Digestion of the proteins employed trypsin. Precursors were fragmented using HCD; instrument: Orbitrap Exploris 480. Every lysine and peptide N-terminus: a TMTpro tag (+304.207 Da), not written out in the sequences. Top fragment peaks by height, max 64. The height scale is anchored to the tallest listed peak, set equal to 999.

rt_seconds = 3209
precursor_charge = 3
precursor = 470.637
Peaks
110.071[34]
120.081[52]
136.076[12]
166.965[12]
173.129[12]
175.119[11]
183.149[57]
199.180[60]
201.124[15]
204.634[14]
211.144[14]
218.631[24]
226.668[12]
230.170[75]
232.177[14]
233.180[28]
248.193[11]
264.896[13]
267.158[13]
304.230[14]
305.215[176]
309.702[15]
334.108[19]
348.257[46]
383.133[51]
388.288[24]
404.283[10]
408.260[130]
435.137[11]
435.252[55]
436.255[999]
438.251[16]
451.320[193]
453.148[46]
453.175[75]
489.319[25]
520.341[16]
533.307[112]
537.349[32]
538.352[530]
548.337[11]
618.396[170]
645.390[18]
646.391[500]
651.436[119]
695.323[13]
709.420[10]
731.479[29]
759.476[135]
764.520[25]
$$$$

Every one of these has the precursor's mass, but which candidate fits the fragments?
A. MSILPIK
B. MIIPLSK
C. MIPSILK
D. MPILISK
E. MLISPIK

Answer: D

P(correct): 99%
Annotated peaks: 451.320 (y1+); 538.352 (y2+); 651.436 (y3+); 764.520 (y4+); 436.255 (b1+); 533.307 (b2+); 646.391 (b3+); 759.476 (b4+); 520.341 (y2-H2O+); 408.260 (a1+); 618.396 (a3+); 731.479 (a4+); 173.129 (internal IS-CO); 183.149 (internal PI-CO); 201.124 (internal IS); 211.144 (internal PI); 305.215 (tag ion)